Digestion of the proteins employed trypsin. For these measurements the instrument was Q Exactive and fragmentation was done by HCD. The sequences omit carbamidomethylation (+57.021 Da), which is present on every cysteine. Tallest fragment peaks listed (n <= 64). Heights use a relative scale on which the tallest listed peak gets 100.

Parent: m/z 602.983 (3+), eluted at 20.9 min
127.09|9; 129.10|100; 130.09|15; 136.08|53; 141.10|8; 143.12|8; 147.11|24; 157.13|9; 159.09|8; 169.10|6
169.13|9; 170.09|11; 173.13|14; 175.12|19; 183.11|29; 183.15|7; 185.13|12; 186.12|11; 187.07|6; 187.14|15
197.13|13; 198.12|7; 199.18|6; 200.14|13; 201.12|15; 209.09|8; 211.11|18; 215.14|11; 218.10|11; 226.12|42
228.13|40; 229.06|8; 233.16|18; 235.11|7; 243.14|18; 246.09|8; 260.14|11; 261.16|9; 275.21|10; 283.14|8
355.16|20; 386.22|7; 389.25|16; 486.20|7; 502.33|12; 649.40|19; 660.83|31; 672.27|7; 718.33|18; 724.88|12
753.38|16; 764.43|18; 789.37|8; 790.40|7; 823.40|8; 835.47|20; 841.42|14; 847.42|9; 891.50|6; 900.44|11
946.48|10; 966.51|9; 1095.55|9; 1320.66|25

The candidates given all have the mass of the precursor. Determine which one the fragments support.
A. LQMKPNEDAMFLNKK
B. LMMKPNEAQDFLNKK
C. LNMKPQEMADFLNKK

Candidate C. The b and y ion matches total 9 for A, 7 for B and 16 for C.

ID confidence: 0.99
Peak assignments: 147.11: y1 | 275.21: y2 | 389.25: y3 | 502.33: y4 | 649.40: y5 | 764.43: y6 | 835.47: y7 | 966.51: y8 | 1095.55: y9 | 1320.66: y11 | 660.83: y11 2+ | 724.88: y12 2+ | 790.40: y13 2+ | 847.42: y14 2+ | 228.13: b2 | 841.42: b7 | 129.10: y1-H2O | 130.09: y1-NH3 | 211.11: b2-NH3 | 200.14: a2 | 355.16: int(PQE) | 486.20: int(PQEM) | 672.27: int(PQEMAD)